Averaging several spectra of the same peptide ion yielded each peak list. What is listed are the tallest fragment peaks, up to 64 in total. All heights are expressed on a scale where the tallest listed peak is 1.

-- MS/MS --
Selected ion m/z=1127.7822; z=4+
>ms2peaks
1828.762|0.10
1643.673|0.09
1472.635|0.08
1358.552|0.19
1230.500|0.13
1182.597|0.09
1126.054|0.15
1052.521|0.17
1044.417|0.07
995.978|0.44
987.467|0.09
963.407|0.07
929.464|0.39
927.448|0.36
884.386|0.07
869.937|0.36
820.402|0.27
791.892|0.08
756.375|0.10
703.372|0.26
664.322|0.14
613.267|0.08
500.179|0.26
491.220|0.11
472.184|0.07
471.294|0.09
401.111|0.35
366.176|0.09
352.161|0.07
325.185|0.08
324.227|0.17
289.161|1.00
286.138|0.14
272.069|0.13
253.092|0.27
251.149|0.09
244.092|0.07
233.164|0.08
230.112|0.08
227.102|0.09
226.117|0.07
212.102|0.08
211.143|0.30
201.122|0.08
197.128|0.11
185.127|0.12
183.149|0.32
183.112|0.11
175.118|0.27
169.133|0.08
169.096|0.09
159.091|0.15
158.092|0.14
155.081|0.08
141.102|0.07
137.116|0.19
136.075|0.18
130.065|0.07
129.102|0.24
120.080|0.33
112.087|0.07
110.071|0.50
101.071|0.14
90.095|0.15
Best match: C(+39.99)QEVIDRC(+57.02)WQLGDANPILFIHDVGAGGLSN(+0.98)AMPELVSDGGRG (moderate); alternatively C(+39.99)QEVIDRC(+57.02)WQLGDANPILFIHDVGAGGLSNAMPELVSDGGR(+0.98)G (very weak); alternatively C(+39.99)QEVIDRC(+57.02)WQLGDAN(+0.98)PILFIHDVGAGGLSNAMPELVSDGGRG (very weak)
Protein match: Phosphoribosylformylglycinamidine synthase (purL, P15254)
Peak labels, taking the likeliest candidate:
immonium Q: 101.071
immonium H: 110.071
immonium R-17: 112.087
immonium F: 120.080
immonium W: 159.091
int GDA: 244.092
b2: 272.069
int LGD: 286.138
y3: 289.161
int PIL: 324.227
int NPI: 325.185
int HDV: 352.161
int IHD: 366.176
b3: 401.111
int PILF: 471.294
a4: 472.184
b4: 500.179
b5: 613.267
b7: 884.386
b16^2: 963.407
b8: 1044.417
b9: 1230.500
b10: 1358.552
b13: 1643.673
b15: 1828.762

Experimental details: In terms of species, the sample is from Escherichia coli. Spectra were acquired by HCD fragmentation.